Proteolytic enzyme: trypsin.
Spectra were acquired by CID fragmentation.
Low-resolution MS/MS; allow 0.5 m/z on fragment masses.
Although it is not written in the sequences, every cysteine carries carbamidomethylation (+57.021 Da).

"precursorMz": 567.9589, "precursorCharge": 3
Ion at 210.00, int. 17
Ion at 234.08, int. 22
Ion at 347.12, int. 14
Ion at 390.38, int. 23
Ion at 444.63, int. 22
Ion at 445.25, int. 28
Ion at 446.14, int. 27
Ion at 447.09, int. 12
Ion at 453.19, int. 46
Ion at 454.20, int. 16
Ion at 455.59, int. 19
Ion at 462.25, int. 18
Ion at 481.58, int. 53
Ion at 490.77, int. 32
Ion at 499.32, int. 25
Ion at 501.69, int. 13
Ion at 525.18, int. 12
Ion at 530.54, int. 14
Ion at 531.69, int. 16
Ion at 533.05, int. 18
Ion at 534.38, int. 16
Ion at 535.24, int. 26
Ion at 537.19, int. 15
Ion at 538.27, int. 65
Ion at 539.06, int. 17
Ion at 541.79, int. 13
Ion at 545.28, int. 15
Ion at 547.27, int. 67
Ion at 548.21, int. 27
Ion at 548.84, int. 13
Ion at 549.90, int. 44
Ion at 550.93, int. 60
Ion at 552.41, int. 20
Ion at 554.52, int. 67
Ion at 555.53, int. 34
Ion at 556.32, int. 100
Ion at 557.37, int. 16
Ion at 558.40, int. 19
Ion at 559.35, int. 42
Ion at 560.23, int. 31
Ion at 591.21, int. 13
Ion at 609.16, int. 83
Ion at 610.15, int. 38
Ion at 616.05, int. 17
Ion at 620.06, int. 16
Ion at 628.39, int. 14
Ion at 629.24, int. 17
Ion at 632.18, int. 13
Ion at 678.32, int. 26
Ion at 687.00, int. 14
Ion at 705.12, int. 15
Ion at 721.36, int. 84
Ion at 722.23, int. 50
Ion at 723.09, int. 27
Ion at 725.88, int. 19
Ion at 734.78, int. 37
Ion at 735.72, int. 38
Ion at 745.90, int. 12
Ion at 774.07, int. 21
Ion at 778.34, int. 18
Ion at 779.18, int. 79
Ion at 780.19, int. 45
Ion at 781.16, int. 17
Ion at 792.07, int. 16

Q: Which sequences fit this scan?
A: EMPYIASMGIYVISK
Certainty: 95%

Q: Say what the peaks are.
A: 721.36 y13 2+, 609.16 y5, 779.18 y7, 547.27 b10 2+, 538.27 b10-H2O 2+, 481.58 b9-H2O 2+, 453.19 b8-H2O 2+, 780.19 y7 iso1, 610.15 y5 iso1, 734.78 b13 2+, 490.77 b9 2+, 678.32 b12 2+, 499.32 y9 2+, 390.38 y7 2+, 234.08 y2, 455.59 y8 2+, 462.25 b8 2+, 792.07 b7, 705.12 b6, 347.12 y3, 591.21 y11 2+ or y5-H2O

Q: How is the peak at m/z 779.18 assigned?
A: Ion: y7. m/z: 779.18. Corresponds to the last 7 residues (GIYVISK), charge 1+.

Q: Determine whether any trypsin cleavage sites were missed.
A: Zero missed sites.

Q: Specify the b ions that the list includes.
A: b6, b7, b8, b9, b10, b12 and b13.

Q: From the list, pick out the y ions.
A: y2, y3, y5, y7, y8, y9 and y13.